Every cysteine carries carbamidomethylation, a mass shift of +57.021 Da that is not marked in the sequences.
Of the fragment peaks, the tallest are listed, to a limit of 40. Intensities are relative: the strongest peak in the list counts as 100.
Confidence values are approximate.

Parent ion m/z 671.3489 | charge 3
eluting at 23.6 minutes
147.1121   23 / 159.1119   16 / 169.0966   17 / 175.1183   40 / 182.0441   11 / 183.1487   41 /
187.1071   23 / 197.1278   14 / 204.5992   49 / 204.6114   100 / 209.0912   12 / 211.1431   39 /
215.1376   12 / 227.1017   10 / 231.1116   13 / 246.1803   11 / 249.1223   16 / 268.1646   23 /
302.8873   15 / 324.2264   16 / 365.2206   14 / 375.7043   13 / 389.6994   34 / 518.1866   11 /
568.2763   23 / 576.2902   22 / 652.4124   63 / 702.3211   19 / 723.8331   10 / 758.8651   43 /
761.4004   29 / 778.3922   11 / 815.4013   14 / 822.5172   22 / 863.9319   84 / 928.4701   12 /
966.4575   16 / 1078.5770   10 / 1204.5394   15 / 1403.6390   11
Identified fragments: 147.1121 = y1 +K, 246.1803 = y2 +V, 1204.5394 = y11, 1403.6390 = y13 +AQ, 702.3211 = y13++, 758.8651 = y14++ +I, 815.4013 = y15++ +L, 863.9319 = y16++ +P, 576.2902 = y16+++, 187.1071 = b2 +VS, 169.0966 = b2-H2O, 268.1646 = b3-H2O, 365.2206 = b4-H2O, 159.1119 = a2, 324.2264 = internal-PLI
Interpretation: VSVPLIAQGNSYPSETTVK with a sodium ion in place of a proton (+21.982 Da) (unlocalised) (confidence 0.40)
Measured neutral mass: 2011.025 Da

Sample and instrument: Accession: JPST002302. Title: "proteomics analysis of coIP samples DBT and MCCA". This one is from Mus musculus. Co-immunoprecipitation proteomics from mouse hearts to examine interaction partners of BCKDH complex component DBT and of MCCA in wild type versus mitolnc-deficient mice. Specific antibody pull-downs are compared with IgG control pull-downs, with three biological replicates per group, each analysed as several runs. Sample details: treatment: anti-MCCA antibody pull-down. Peptides were produced with trypsin as the protease. Fragment spectra were generated by HCD and measured on Q Exactive.